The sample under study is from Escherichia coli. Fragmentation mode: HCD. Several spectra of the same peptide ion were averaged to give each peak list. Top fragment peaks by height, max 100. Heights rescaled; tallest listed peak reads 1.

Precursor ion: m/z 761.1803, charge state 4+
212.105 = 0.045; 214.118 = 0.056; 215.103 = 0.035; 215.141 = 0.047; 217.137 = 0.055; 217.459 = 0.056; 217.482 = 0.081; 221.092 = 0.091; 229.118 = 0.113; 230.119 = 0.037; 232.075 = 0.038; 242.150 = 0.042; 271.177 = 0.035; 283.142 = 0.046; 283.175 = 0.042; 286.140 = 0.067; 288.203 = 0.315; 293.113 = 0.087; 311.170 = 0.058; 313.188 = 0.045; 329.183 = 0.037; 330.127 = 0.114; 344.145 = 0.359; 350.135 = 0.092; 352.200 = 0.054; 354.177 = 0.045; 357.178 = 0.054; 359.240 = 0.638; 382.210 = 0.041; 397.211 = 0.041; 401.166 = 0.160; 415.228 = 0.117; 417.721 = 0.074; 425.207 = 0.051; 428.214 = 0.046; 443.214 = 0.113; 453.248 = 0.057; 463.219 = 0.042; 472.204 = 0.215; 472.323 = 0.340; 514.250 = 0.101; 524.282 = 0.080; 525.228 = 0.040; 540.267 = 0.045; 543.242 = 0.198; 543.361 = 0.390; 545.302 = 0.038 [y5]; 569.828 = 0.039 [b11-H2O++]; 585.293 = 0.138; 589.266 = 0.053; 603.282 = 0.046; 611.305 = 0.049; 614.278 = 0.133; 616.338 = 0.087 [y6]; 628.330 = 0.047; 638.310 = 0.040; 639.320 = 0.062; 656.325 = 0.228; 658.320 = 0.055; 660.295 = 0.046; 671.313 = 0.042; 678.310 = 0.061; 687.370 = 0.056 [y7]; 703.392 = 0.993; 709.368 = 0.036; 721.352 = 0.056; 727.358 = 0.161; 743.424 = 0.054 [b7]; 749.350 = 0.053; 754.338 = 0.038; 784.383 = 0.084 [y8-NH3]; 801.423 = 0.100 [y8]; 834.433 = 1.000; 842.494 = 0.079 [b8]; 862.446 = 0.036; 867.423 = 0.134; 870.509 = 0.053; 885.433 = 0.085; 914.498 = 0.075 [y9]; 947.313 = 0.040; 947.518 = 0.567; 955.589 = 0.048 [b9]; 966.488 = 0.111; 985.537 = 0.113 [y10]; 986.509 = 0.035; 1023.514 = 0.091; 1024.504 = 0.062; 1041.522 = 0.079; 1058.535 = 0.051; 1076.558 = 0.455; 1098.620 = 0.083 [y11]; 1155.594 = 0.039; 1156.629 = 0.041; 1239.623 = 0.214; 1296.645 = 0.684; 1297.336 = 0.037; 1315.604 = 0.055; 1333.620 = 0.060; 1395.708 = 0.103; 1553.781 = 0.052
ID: KISEITAVINSIAFQTNILALNAAVEAAR (prob. 0.90)
Modified residues: none
Molecular formula: C135H229N37O42
Cleavages seen: 10 of 28
From protein: Methyl-accepting chemotaxis protein III (trg, P05704)
Protein positions: 368-396
Organism: Escherichia coli
Residues the ladder does not order: K1-A7, N10-I18, V25-R29